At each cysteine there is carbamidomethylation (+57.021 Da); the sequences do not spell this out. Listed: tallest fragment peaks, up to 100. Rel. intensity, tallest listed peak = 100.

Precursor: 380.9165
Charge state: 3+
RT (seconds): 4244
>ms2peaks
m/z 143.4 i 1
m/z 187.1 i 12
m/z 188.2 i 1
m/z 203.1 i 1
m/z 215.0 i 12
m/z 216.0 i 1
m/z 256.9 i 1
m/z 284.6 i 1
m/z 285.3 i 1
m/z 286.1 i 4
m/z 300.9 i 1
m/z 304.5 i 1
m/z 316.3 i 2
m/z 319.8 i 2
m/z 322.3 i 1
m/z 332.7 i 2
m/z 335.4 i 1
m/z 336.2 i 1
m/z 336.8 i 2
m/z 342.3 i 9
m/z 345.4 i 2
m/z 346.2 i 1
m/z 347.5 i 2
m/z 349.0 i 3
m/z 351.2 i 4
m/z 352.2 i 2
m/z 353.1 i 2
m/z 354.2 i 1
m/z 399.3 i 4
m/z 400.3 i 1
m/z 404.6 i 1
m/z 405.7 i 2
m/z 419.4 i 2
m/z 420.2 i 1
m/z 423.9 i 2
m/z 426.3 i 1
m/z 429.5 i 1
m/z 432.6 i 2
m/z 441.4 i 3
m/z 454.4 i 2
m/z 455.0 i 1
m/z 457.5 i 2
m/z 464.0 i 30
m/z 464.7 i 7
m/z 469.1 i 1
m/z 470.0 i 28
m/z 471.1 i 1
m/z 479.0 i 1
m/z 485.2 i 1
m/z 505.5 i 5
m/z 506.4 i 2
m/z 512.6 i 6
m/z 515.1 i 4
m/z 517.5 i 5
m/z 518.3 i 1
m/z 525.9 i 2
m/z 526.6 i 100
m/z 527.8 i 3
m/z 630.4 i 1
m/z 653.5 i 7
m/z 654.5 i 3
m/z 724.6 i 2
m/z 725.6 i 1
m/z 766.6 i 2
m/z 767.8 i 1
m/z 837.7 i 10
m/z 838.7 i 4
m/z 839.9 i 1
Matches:
* DVALKKGIIIA (secure)
Chemical formula: C53H97N13O14 | Error: -0.1 ppm | Share of listed intensity explained: 59% | Bonds covered: 5 of 10 | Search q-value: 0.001 | Protein: Phosphoribosylaminoimidazole-succinocarboxamide synthase (ade7, Q9UUB4) | Protein positions: 197-207 | Taxon: Schizosaccharomyces pombe | Precursor neutral mass: 1139.728 Da
Annotation: 187.1 [a2] | 215.0 [b2] | 286.1 [b3] | 399.3 [b4] | 400.3 [b4 isotope] | 464.0 [y9²⁺] | 470.0 [b9²⁺] | 517.5 [b10-H2O²⁺] | 526.6 [b10²⁺]

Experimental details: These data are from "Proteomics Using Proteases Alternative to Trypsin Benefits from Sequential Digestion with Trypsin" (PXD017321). Organism: Schizosaccharomyces pombe OY26. Experimental condition: strain: oy26; material: whole cell lysate; extract: in-gel digest with AspN. The protease here was Asp-N. Acquisition details: instrument LTQ Orbitrap Elite, fragmentation CID. Fragments were measured at unit resolution, so match them within 0.5 m/z.